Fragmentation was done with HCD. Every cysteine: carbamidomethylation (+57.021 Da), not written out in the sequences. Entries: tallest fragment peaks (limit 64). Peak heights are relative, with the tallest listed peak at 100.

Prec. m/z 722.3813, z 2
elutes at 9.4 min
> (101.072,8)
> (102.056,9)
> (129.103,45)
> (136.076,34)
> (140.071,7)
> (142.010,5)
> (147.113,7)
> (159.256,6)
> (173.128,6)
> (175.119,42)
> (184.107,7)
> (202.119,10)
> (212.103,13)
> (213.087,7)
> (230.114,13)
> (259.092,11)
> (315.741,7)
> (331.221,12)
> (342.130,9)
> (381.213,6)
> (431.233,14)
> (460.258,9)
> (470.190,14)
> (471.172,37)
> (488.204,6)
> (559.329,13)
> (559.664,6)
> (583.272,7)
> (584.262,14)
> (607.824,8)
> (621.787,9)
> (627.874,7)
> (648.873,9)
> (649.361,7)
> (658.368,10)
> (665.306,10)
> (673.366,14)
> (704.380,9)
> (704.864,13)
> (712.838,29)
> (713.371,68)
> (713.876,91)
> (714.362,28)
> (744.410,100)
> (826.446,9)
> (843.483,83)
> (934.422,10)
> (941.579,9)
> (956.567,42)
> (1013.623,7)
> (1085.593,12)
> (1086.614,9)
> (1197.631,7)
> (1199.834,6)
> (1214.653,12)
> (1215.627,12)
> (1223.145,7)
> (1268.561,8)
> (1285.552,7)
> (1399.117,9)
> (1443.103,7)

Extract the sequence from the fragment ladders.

A neutral mass of 1442.748 Da follows from the precursor at m/z 722.3813 with charge 2+.

y series, read from the C-terminus, beginning at water plus a proton (19.018):
y1 175.119: +156.101 = R
y3 431.233: +256.114 = possibly Q + Q
y4 559.329: +128.096 = K
y5 673.366: +114.037 = N
y6 744.410: +71.044 = A
y7 843.483: +99.073 = V
y8 956.567: +113.084 = L/I
y9 1085.593: +129.026 = E
y10 1214.653: +129.060 = E
What remains between the final y ion and the whole peptide (MH+)? 229.10 = a mass that would fit Q + T

Start at 1.007 (a proton) and follow the b series from the N-terminus:
b2 230.114: +229.107 = a mass that would fit Q + T
b4 488.204: +258.090 = possibly E + E

Combined: [229.107 Da]EELVANK[256.114 Da]R. These steps give only the mass of each gap. Each L may be isoleucine.

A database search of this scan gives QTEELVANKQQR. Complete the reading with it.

Gap 229.107 -> QT (229.106)
Gap 256.114 -> QQ (256.117)
Total: 1442.748 Da calculated, 1442.748 Da from the precursor.

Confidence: 0.99
Ions assigned: 744.410 is y6+; 713.876 is parent-NH3++; 843.483 is y7+; 713.371 is parent-H2O++; 956.567 is y8+; 175.119 is y1+; 471.172 is b4-NH3+; 470.190 is b4-H2O+; 673.366 is y5+; 431.233 is y3+; 584.262 is b5-NH3+; 212.103 is b2-H2O+; 559.329 is y4+; 230.114 is b2+; 1214.653 is y10+; 1085.593 is y9+; 259.092 is internal-EE; 202.119 is a2+; 342.130 is b3-NH3+; 102.056 is imm E; 826.446 is y7-NH3+; 101.072 is a1+; 607.824 is y10++; 583.272 is b5-H2O+; 213.087 is b2-NH3+; 1197.631 is y10-NH3+; 488.204 is b4+